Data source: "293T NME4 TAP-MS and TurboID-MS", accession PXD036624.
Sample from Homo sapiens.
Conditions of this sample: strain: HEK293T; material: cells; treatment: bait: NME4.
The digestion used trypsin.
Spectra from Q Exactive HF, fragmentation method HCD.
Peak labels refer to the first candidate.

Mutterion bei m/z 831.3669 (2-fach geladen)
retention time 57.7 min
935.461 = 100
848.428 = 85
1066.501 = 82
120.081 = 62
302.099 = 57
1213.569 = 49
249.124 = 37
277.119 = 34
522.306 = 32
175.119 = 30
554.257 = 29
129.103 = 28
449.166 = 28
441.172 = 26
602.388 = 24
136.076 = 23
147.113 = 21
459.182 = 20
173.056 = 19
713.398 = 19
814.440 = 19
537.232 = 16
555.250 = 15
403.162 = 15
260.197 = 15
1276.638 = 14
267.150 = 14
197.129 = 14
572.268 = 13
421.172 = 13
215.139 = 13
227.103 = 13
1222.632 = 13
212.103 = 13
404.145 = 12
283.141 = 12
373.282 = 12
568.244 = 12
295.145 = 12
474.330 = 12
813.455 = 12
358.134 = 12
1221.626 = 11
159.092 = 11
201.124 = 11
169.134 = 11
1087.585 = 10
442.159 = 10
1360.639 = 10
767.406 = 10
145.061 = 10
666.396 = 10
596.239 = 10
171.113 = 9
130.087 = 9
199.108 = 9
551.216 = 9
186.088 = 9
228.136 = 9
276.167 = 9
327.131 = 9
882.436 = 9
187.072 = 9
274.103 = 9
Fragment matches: [(175.119, "y1"), (276.167, "y2"), (522.306, "y4"), (848.428, "y7"), (935.461, "y8"), (1066.501, "y9"), (1213.569, "y10"), (1360.639, "y11"), (173.056, "b2"), (302.099, "b3"), (449.166, "b4"), (596.239, "b5"), (145.061, "a2"), (274.103, "a3"), (421.172, "a4"), (568.244, "a5"), (187.072, "int(GE)"), (201.124, "int(VT)"), (212.103, "int(PN)"), (249.124, "int(EF-CO)"), (267.150, "int(FF-CO)"), (277.119, "int(EF)"), (295.145, "int(FF)"), (327.131, "int(PND)"), (120.081, "Imm-F")]
Possible sequences:
* N[Deamidated]GEFFMSPNDFVTR (prob. 0.98)
Mods: deamidation on N1
Bonds covered: 9 of 13
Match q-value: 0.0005
Order not fixed by the main ion series: N1-G2, P8-D10, F11-V12